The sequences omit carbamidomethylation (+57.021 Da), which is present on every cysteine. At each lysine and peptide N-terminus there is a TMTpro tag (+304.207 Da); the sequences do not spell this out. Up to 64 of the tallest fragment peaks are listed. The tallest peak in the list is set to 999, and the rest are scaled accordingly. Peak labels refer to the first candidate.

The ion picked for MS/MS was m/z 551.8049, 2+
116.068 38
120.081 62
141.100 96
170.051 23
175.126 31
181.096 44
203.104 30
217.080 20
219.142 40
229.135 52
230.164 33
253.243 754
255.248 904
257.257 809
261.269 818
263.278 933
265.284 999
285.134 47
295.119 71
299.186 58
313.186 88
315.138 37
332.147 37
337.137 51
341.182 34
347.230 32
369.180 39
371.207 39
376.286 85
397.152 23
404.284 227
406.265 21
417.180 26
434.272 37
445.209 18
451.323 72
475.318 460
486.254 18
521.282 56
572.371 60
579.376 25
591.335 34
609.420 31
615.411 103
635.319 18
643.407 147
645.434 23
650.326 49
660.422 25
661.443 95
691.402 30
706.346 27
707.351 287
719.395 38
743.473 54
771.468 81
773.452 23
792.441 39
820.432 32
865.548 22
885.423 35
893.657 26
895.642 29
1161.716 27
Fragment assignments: 332.15 (y3 +PSE); 404.28 (b1 +V); 475.32 (b2 +A); 572.37 (b3 +P); 643.41 (b4 +A); 771.47 (b5 +Q); 217.08 (y2-H2O); 376.29 (a1); 615.41 (a4); 743.47 (a5)
Peptide: VAPAQPSE (confidence 0.55)
Observed mass: 1101.595 Da

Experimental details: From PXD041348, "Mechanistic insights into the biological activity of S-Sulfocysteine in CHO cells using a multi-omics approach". The sample originates from Cricetulus griseus. The digest was prepared with trypsin. Mass spectrometer: timsTOF Pro.